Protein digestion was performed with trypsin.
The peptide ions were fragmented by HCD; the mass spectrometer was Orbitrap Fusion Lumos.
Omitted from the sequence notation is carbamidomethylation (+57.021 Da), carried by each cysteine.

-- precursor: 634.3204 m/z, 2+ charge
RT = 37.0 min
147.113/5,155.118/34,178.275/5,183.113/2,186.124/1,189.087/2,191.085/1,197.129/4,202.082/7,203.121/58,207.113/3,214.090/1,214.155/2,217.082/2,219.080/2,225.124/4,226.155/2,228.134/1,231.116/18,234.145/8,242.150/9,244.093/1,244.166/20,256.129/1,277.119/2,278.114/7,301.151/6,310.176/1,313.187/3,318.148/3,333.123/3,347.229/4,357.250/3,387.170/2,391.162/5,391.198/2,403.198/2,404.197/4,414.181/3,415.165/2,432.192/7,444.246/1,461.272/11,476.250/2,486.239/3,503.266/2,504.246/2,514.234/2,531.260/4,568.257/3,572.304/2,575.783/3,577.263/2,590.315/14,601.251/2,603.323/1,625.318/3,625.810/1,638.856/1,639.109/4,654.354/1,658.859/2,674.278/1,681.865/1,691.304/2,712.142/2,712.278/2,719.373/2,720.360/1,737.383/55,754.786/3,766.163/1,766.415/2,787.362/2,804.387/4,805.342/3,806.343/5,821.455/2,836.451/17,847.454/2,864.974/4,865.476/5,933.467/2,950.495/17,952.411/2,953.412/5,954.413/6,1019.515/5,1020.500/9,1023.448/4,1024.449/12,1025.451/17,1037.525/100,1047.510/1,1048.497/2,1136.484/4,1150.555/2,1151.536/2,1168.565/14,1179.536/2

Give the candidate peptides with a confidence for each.
VMSNVFENLSK
Confidence: 0.99

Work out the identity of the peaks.
147.113: y1
191.085: int MS-28
202.082: int SN
203.121: a2
219.080: int MS
228.134: int NL
231.116: b2
234.145: y2
244.093: int EN
277.119: int FE
301.151: int SNV
318.148: b3
333.123: int MSN
347.229: y3
391.162: int FEN
404.197: a4
414.181: b4-18
415.165: b4-17
432.192: b4
444.246: y4-17
461.272: y4
503.266: a5
504.246: int FENL
514.234: b5-17
531.260: b5
572.304: y5-18
575.783: y10-18^2
590.315: y5
625.318: precursor-18^2
625.810: precursor-17^2
719.373: y6-18
720.360: y6-17
737.383: y6
836.451: y7
933.467: y8-17
950.495: y8
1019.515: y9-18
1020.500: y9-17
1037.525: y9
1150.555: y10-18
1151.536: y10-17
1168.565: y10

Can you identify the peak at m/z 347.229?
Peak at m/z 347.229, assigned y3: the last 3 residues (LSK), charge 1+.